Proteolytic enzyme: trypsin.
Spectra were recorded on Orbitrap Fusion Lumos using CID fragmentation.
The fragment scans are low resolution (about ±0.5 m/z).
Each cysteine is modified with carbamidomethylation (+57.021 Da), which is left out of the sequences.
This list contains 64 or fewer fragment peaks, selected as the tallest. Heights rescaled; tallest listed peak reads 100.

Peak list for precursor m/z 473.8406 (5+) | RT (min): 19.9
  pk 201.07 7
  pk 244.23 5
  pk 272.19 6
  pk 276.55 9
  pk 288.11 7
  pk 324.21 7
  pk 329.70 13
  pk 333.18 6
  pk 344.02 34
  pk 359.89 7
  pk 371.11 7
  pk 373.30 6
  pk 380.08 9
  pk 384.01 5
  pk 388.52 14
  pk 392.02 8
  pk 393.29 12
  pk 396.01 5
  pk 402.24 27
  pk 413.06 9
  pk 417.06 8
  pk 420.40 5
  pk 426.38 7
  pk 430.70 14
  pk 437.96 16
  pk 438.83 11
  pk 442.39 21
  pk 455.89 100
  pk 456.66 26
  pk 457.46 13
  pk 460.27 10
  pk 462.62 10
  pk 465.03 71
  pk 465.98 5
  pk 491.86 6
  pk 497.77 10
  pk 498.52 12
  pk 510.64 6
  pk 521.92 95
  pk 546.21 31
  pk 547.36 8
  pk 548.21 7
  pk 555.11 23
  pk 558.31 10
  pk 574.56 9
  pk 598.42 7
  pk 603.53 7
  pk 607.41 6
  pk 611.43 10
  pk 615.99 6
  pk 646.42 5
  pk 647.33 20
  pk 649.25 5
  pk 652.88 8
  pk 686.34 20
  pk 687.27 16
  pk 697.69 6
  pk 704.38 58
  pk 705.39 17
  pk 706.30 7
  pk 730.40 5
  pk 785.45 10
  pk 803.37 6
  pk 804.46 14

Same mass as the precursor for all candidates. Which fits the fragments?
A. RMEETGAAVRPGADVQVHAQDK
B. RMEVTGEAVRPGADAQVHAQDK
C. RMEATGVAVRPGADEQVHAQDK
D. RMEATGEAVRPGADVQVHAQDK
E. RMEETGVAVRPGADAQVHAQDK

RMEETGVAVRPGADAQVHAQDK, choice E.

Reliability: 99%
Peak identities: 244.23 (y2-H2O); 288.11 (b2); 402.24 (b7(2+)); 413.06 (y12(3+) or y7(2+)); 437.96 (b8(2+)); 465.03 (y13(3+)); 521.92 (y15(3+)); 546.21 (b4); 547.36 (b4 iso1); 598.42 (y5); 647.33 (b5); 686.34 (b6-H2O); 704.38 (b6); 705.39 (b6 iso1); 785.45 (b7-H2O); 803.37 (b7)